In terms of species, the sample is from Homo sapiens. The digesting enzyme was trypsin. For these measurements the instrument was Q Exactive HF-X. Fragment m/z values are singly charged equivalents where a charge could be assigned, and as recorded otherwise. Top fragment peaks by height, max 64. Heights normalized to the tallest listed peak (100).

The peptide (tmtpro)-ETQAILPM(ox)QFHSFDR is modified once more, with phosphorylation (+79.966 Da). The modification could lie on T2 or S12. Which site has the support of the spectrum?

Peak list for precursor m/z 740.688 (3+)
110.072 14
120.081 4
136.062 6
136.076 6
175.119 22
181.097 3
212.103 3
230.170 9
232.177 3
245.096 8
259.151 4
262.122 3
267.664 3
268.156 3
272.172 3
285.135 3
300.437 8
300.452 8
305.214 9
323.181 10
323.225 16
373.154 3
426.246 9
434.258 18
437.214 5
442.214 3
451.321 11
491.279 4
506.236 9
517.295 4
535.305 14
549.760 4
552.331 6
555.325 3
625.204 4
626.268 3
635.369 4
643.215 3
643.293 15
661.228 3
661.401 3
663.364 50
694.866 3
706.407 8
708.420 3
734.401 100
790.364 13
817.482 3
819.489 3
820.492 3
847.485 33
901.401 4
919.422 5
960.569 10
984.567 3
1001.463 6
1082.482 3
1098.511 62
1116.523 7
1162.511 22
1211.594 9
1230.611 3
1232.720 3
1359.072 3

b3 at 663.364, b4 at 734.401 and b5 at 847.485 can be explained by S12 but not by T2. With the modification at S12, the peptide reads (tmtpro)-ETQAILPM(ox)QFHS(ph)FDR.

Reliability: 99%
Peaks accounted for: Imm-H at 110.072, Imm-F at 120.081, y1 at 175.119, int(PM(ox)) at 245.096, int(FH) at 285.135, tag ion at 305.214, int(PM(ox)Q) at 373.154, b1 at 434.258, y3 at 437.214, y4-H3PO4 at 506.236, b2-H2O at 517.295, b2 at 535.305, a3 at 635.369, y5-H3PO4 at 643.293, b3 at 663.364, a4 at 706.407, b4 at 734.401, y6-H3PO4 at 790.364, a5 at 819.489, b5 at 847.485, b6 at 960.569, y9-H3PO4 at 1162.511